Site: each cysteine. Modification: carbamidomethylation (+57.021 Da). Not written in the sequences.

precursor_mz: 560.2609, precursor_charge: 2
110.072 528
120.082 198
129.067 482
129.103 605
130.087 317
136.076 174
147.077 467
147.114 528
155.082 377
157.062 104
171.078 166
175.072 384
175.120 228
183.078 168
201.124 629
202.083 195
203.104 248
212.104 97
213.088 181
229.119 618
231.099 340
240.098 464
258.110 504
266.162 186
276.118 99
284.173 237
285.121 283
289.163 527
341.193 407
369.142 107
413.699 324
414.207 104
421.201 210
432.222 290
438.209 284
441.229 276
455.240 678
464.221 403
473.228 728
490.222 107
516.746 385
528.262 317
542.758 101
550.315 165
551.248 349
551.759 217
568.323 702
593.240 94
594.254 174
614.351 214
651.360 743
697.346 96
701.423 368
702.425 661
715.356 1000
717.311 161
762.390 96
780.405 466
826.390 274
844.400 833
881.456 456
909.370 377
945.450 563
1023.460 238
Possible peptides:
* SSTEM(ox)INGHK | 0.99
Mods: oxidation on M5
Formula: C44H74N14O18S
Calculated mass: 1118.5026 Da
Error: +4.1 ppm
Share of listed intensity explained: 62%
Bond coverage: 9 of 9
Protein match: DnaJ homolog subfamily B member 8 (DNAJB8, Q8NHS0)
Interpreted peaks: 715.356: y6, 844.400: y7, 651.360: y6-CH4SO, 473.228: y8²⁺, 568.323: y5, 455.240: y4, 129.103: y1-H2O, 945.450: y8, 110.072: H immonium, 147.114: y1, 258.110: b3-H2O, 147.077: a2, 780.405: y7-CH4SO, 881.456: y8-CH4SO, 341.193: y3, 464.221: y8-H2O²⁺, 516.746: y9²⁺, 175.072: b2, 551.248: prec-H2O²⁺, 231.099: int(TE), 413.699: y7-H2O²⁺, 528.262: prec-CH4SO²⁺, 130.087: y1-NH3, 438.209: y4-NH3, 441.229: y8-CH4SO²⁺, 826.390: y7-H2O, 203.104: int(TE-CO), 284.173: y2, 266.162: y2-H2O, 213.088: int(TE-H2O), 157.062: b2-H2O, 276.118: b3

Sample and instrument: Sampled organism(s): Homo sapiens. MS/MS fragmentation: HCD.